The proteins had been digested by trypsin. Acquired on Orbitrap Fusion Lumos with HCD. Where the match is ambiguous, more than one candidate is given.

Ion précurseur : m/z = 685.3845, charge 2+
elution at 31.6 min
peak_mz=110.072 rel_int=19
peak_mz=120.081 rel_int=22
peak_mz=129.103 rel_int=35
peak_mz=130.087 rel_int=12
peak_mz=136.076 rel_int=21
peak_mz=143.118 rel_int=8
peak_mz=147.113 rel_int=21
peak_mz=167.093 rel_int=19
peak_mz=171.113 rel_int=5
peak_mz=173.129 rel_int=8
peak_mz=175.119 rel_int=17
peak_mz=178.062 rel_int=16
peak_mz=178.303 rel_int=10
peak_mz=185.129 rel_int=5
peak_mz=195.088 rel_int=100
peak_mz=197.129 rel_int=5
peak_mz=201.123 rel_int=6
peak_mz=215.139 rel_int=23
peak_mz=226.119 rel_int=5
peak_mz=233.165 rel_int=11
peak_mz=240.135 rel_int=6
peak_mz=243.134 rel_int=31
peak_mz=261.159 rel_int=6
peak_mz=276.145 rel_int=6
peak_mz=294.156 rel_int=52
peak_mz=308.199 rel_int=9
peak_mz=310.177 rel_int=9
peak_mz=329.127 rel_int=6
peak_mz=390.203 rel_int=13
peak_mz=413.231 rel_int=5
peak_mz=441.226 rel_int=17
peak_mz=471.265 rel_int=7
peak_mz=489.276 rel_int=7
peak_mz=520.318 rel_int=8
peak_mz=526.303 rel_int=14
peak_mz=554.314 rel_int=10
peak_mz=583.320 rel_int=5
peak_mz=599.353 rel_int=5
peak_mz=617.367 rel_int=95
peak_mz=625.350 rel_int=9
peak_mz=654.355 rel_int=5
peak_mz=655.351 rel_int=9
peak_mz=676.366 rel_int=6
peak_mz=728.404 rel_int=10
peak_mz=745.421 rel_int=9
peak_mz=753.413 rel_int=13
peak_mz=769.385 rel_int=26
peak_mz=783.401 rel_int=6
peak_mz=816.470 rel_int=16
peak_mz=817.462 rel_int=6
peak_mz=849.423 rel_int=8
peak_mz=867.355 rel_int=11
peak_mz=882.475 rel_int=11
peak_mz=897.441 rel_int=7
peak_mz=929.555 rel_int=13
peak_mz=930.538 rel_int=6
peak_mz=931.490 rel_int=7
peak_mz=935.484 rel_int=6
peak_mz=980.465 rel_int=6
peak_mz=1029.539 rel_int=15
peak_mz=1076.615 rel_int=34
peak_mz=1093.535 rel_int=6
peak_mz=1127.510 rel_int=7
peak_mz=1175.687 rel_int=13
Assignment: GHVFIAQPPLYK, probability 99%
Modified residues: none | Cleavages seen: 9 of 11 | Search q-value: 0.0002 | Stretches of unproven order: G1-H2, P9-L10
Assignments: 195.088 = b2; 617.367 = y5; 294.156 = b3; 129.103 = y1-H2O; 1076.615 = y9; 120.081 = Imm-F; 147.113 = y1; 136.076 = Imm-Y; 110.072 = Imm-H; 167.093 = a2; 441.226 = b4; 816.470 = y7; 1175.687 = y10; 929.555 = y8; 753.413 = b7; 130.087 = y1-NH3; 233.165 = internal FI-CO; 728.404 = y6-NH3; 554.314 = b5; 745.421 = y6; 308.199 = internal PPL; 310.177 = y2; 625.350 = b6; 520.318 = y4; 471.265 = internal PPLY; 261.159 = internal FI; 276.145 = b3-H2O; 185.129 = internal IA; 413.231 = a4; 226.119 = internal QP